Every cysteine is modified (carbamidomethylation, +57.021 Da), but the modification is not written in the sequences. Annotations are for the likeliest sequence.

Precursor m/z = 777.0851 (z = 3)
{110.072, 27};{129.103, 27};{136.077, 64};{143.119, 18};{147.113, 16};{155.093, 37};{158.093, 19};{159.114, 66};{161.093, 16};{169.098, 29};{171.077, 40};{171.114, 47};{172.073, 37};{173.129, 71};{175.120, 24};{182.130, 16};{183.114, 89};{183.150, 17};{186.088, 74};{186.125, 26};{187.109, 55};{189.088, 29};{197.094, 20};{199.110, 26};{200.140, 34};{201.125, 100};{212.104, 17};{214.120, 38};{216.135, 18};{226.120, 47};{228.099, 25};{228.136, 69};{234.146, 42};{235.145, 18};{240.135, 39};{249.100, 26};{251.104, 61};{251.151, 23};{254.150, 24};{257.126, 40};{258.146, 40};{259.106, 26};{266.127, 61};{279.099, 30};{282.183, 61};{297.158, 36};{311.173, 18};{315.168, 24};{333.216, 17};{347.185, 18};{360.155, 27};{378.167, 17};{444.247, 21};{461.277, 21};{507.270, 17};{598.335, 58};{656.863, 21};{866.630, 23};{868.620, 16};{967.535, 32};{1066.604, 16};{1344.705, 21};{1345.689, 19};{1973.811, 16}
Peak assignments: y1 = 147.113; y2 = 234.146; y3 = 333.216; y4 = 461.277; y5 = 598.335; y9 = 967.535; y10 = 1066.604; y12 = 1344.705; b2 = 201.125; y1-H2O = 129.103; y2-H2O = 216.135; y4-NH3 = 444.247; b2-H2O = 183.114; b3-H2O = 282.183; b14-NH3 = 1345.689; a2 = 173.129; internal VAG = 228.136; internal SVA-H2O = 240.135; internal ANA = 257.126; internal SVA = 258.146; internal SGN = 259.106; internal QVS-H2O = 297.158; internal QVS = 315.168; internal TSGN = 360.155; internal VDY = 378.167; imm H = 110.072; imm Y = 136.077
Match: ISVAGVTSGNVDYVANAIHQVSK (prob. 0.90)
Formula: C101H165N29O34
Cleavages seen: 9 of 22
Organism: Mytilus galloprovincialis
Order not shown by the fragments: I1-S2, V3-V11, D12-Y13, A15-I18

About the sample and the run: The specimen is from Mytilus galloprovincialis. Marine mussels were exposed for 3 days to benzo[a]pyrene, fullerene (nC60) or mixtures of benzo[a]pyrene with 1 mg/L nC60, against a DMSO vehicle control, to study the interaction of the two contaminants. Label-free shotgun proteomics of digestive gland tissue (3 pooled mussels per replicate) was used alongside DNA damage biomarkers and chemical uptake measurements. The protease here was trypsin. Measurements were performed with LTQ Orbitrap Velos as the instrument.